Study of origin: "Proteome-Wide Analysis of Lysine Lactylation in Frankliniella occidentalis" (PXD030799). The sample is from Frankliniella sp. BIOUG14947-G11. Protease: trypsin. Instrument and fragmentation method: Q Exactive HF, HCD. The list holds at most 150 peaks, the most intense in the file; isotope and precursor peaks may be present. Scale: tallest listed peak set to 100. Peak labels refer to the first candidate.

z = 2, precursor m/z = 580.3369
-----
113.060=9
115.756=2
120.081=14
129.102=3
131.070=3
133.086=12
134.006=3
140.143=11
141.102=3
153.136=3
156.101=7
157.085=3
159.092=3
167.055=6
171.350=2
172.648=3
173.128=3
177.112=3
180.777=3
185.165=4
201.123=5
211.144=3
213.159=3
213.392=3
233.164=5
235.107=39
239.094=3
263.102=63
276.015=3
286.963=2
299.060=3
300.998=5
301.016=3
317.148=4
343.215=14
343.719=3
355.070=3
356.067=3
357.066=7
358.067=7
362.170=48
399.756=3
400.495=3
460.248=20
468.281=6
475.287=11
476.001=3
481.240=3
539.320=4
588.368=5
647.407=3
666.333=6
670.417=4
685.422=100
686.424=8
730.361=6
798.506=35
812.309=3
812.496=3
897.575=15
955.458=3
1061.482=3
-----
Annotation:
y4	475.287
y5 +I	588.368
y6 +P	685.422
y6++	343.215
y7 +L	798.506
y7++	399.756
y8 +V	897.575
b2 +DF	263.102
b3 +V	362.170
y1-H2O	129.102
y2-NH3	201.123
a2	235.107
VL-CO internal	185.165
LP internal	211.144
VL internal	213.159
PIGK(lac) internal	468.281
PIGK(lac)A internal	539.320
imm(F)	120.081
y6++ isotope	343.719
y6 isotope	686.424
Shortlist: {"DFVLPIGK(lac)AK": "moderate, 65%", "DFVLPIGKAK(lac)": "very weak, 20%"}
Positional isomers that this scan does not fully resolve.
Measured neutral mass: 1158.659 Da